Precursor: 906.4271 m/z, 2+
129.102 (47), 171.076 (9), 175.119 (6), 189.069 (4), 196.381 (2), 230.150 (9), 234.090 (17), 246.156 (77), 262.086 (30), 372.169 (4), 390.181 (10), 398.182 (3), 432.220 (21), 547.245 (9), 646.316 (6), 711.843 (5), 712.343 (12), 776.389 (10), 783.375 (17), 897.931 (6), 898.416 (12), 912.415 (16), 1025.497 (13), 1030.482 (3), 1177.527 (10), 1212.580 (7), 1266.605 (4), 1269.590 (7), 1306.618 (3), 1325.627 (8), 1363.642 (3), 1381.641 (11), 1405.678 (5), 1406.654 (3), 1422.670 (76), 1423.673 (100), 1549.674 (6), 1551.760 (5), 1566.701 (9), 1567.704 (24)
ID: C(cam)TKPGGWIEHVDADAR - 99%
Theoretical neutral mass: 1810.8421 Da
Matched intensity: 70%
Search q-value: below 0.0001
Protein match: Methyltransferase (SMACR_09545, A0A8S8ZWZ3)
Location: 237-252
Protein's organism: Sordaria macrospora
Peak labels:
129.102 47 ?
171.076 9 ?
175.119 6 y1
189.069 4 ?
196.381 2 ?
230.150 9 internal TK
234.090 17 a2
246.156 77 y2
262.086 30 b2
372.169 4 b3-H2O
390.181 10 b3
398.182 3 internal PGGW
432.220 21 y4
547.245 9 y5
646.316 6 y6
711.843 5 y13^2+
712.343 12 ?
776.389 10 ?
783.375 17 y7
897.931 6 ?
898.416 12 ?
912.415 16 y8
1025.497 13 y9
1030.482 3 ?
1177.527 10 ?
1212.580 7 ?
1266.605 4 ?
1269.590 7 ?
1306.618 3 ?
1325.627 8 y12
1363.642 3 ?
1381.641 11 ?
1405.678 5 ?
1406.654 3 ?
1422.670 76 y13
1423.673 100 y13 isotope
1549.674 6 b14-NH3
1551.760 5 ?
1566.701 9 b14
1567.704 24 ?

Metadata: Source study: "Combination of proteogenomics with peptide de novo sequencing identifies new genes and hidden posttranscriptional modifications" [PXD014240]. The analysed material came from Sordaria macrospora. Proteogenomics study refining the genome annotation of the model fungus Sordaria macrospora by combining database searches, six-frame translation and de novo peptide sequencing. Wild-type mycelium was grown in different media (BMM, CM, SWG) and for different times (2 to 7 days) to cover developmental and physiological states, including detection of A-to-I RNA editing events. The sample: strain: R19027 (wild type); genotype: wild type; genome: PRJNA391581; material: mycelium; time: 7 days; medium: BMM liquid medium; method: trypsin digestion, pH 8. The peptides result from digestion with trypsin.